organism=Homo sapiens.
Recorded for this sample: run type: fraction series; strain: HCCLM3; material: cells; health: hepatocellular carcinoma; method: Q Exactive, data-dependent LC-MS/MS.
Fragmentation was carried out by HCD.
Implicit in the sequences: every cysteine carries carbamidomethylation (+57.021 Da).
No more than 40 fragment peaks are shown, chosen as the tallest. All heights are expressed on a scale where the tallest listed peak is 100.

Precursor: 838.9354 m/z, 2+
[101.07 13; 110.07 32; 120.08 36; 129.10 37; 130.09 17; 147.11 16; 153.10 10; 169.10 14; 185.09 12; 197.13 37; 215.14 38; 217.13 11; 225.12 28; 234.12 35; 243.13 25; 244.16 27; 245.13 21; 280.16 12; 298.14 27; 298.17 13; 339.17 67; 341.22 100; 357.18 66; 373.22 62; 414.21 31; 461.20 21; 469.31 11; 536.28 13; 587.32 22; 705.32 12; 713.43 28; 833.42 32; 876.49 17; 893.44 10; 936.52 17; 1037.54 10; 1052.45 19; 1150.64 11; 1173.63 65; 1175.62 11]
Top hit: EINFPAEYPFKPPK
Conf.: 0.99
Mods: none
Mass error: -2.8 ppm
Matched intensity: 72%
Bond coverage: 9 of 13
From protein: Ubiquitin-conjugating enzyme E2 L3 (UBE2L3, P68036)
Protein positions: 54-67
Measured neutral mass: 1675.856 Da
Residues whose order the peaks leave open: E1-I2, P5-E7, P9-F10
Ions assigned:
147.11	y1
244.16	y2
341.22	y3
469.31	y4
713.43	y6
876.49	y7
1173.63	y10
587.32	y10(2+)
243.13	b2
357.18	b3
129.10	y1-H2O
130.09	y1-NH3
225.12	b2-H2O
339.17	b3-H2O
215.14	a2
169.10	int. PA
217.13	int. FP-CO
245.13	int. FP
298.14	int. PAE
373.22	int. PFK
461.20	int. PAEY
536.28	int. YPFK
705.32	int. PAEYPF
120.08	imm. F